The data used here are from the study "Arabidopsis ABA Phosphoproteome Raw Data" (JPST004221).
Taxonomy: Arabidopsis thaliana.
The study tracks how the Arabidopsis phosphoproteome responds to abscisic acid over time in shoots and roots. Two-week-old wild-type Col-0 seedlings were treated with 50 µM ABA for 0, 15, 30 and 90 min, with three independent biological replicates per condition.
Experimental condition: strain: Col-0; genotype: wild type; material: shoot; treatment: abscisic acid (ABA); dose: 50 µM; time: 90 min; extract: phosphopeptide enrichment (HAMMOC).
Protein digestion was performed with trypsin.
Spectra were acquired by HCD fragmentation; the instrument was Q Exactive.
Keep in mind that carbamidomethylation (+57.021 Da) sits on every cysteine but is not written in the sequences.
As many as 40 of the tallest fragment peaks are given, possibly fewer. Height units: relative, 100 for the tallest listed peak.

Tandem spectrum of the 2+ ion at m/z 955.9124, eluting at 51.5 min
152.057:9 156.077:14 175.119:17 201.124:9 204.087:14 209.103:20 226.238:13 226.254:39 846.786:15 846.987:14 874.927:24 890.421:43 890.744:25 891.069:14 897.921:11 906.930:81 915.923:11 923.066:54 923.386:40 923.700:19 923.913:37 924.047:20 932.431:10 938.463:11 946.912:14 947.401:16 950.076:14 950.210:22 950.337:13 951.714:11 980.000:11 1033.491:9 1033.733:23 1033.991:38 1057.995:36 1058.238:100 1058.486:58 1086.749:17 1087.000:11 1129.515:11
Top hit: KGSGLS(+79.97)GDQYAVM(+15.99)VSCR, 45% / KGS(+79.97)GLSGDQYAVM(+15.99)VSCR, 15% / something unlisted, 40%
Peak annotations for the leading candidate:
152.057 9 ?
156.077 14 ?
175.119 17 y1
201.124 9 ?
204.087 14 ?
209.103 20 ?
226.238 13 ?
226.254 39 ?
846.786 15 ?
846.987 14 ?
874.927 24 ?
890.421 43 ?
890.744 25 ?
891.069 14 ?
897.921 11 ?
906.930 81 precursor-H3PO4(2+)
915.923 11 ?
923.066 54 ?
923.386 40 ?
923.700 19 ?
923.913 37 precursor-CH4SO(2+)
924.047 20 ?
932.431 10 ?
938.463 11 ?
946.912 14 precursor-H2O(2+)
947.401 16 precursor-NH3(2+)
950.076 14 ?
950.210 22 ?
950.337 13 ?
951.714 11 ?
980.000 11 ?
1033.491 9 ?
1033.733 23 ?
1033.991 38 ?
1057.995 36 ?
1058.238 100 ?
1058.486 58 ?
1086.749 17 ?
1087.000 11 ?
1129.515 11 y9